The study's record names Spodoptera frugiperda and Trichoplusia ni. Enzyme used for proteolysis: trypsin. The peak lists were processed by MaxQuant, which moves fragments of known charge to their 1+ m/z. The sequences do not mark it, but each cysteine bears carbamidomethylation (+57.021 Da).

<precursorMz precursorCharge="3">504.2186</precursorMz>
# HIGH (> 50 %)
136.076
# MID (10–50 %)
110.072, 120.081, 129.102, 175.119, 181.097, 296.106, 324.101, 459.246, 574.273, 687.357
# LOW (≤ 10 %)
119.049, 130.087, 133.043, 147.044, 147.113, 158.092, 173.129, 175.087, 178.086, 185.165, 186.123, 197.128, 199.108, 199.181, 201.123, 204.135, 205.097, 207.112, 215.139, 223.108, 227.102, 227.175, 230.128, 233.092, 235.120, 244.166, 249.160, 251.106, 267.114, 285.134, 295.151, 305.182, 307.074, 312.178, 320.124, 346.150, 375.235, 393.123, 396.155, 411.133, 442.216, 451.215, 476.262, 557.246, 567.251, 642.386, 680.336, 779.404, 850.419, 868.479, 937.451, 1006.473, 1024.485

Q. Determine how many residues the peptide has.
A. It contains 11 residues.

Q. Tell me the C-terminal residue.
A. R, that is, arginine.

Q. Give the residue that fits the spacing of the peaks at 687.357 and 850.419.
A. Subtraction gives 163.062, which matches the residue mass of tyrosine (Y) (163.063).

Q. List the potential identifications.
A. YCYSSYLDFHR (99%)

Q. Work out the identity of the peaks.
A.
m/z 110.07: imm H
m/z 120.08: imm F
m/z 133.04: imm C(cam)
m/z 136.08: imm Y
m/z 158.09: y1-NH3
m/z 175.12: y1
m/z 230.13: y3²⁺
m/z 285.13: internal-FH
m/z 295.15: y2-NH3
m/z 296.11: a2
m/z 312.18: y2
m/z 324.10: b2
m/z 393.12: internal-CYS-H2O
m/z 411.13: internal-CYS
m/z 442.22: y3-NH3
m/z 451.22: internal-SSYL
m/z 459.25: y3
m/z 557.25: y4-NH3
m/z 574.27: y4
m/z 687.36: y5
m/z 850.42: y6
m/z 937.45: y7
m/z 1006.47: y8-H2O
m/z 1024.49: y8